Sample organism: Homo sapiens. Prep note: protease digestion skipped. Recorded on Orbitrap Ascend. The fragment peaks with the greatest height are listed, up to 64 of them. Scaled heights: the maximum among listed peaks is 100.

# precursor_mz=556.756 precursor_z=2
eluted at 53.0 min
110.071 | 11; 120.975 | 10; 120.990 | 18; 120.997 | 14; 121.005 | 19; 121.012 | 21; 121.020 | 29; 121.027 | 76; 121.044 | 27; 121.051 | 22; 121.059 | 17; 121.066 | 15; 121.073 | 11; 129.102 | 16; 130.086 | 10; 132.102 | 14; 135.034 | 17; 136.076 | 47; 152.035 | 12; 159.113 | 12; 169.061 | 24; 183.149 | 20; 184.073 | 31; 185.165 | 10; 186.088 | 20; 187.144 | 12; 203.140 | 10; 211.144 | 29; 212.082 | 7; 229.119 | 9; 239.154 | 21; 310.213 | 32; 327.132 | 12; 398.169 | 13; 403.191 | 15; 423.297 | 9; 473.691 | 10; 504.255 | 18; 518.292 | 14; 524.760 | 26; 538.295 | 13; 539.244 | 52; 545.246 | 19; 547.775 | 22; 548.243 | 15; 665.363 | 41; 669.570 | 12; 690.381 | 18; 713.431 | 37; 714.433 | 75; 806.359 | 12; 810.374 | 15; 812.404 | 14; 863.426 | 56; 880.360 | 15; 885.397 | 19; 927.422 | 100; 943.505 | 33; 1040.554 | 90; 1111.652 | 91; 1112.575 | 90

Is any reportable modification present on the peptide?
Yes, oxidation on M4.

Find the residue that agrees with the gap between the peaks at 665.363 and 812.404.
For a gap of 147.041, the match is methionine (M) with oxidation, with residue mass 147.035.

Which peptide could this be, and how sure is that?
GQDM(ox)FRETI (confidence 99%)

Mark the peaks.
mz,ion
132.10,y1 +I
518.29,y4 +RET
665.36,y5 +F
812.40,y6 +M(ox)
927.42,y7 +D
186.09,b2 +GQ
880.36,b7
863.43,y7-64
169.06,b2-17
524.76,parent-64(2+)
548.24,parent-17(2+)

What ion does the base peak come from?
m/z 927.422 is labelled y7, which refers to the last 7 residues (DMFRETI), charge 1+.

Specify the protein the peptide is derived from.
Thyroid receptor-interacting protein 11 (TRIP11, Q15643), residues 1151 to 1159.

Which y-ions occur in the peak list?
y1, y4, y5, y6 and y7.

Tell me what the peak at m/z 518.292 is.
The ion observed at m/z 518.292 is y4. It represents the last 4 residues (RETI), charge 1+.